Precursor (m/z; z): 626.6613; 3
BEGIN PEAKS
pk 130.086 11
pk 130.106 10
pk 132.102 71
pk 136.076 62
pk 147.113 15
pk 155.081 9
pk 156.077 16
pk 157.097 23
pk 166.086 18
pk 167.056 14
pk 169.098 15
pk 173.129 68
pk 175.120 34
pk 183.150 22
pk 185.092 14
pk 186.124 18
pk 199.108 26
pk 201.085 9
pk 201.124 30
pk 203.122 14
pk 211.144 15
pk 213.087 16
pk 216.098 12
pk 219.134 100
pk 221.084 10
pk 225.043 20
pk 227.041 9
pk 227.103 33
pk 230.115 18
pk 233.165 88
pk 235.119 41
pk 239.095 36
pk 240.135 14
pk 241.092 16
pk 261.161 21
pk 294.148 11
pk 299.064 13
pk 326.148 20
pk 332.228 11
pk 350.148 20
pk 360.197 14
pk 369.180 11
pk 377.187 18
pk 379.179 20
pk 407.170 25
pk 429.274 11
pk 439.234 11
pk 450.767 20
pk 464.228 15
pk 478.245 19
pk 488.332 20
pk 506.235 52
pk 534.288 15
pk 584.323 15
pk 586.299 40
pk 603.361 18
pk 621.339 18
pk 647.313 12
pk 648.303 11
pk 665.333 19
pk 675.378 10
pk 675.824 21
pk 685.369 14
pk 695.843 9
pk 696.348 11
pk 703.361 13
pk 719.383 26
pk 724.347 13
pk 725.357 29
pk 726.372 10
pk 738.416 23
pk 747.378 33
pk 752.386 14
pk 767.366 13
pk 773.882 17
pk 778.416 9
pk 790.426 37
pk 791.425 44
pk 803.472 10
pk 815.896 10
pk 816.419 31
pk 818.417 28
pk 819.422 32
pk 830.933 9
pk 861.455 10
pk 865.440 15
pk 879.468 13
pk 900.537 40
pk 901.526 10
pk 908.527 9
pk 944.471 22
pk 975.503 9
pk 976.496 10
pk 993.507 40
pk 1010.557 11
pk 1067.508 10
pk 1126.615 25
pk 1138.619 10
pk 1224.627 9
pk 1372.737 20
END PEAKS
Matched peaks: y1 +L at 132.102, y2 +S at 219.134, y4 +PI at 429.274, y9 at 1010.557, y10 +Q at 1138.619, y12 +PH at 1372.737, y15++ +PDH at 861.455, b2 +VG at 157.097, b4 +PD at 369.180, b5 +H at 506.235, b10 at 1067.508, b13++ +RPE at 725.357, b14++ +P at 773.882, y2-H2O at 201.124, b16-NH3++ at 865.440, a5 at 478.245
Proposed peptide: VGPDHPHQAQRPEPISL
How sure: 99%
PTMs: none
Mass error: +4.1 ppm
Share of listed intensity explained: 21%
Bonds covered: 10 of 16
From protein: Large ribosomal subunit protein uL13 (rplM, A0A0K2GC42)
Neutral mass: 1876.962 Da
Termini: one end was not made by the enzyme
Order not shown by the fragments: V1-G2, P3-D4, P6-H7, A9-Q10, R11-E13

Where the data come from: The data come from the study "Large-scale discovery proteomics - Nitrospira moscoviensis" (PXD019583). In terms of species, the sample is from Nitrospira moscoviensis. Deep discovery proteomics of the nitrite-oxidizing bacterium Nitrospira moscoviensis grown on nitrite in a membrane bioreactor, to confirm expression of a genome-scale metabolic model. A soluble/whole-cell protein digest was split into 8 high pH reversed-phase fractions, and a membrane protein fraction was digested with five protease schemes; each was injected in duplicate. Conditions of this sample: strain: M-1; genome: NZ_CP011801.1; material: cells; medium: NOB mineral salts medium with nitrite; setting: membrane bioreactor, steady state; extract: membrane protein fraction (DDM solubilised). Peptides were generated by digestion with trypsin. Source instrument: Q Exactive.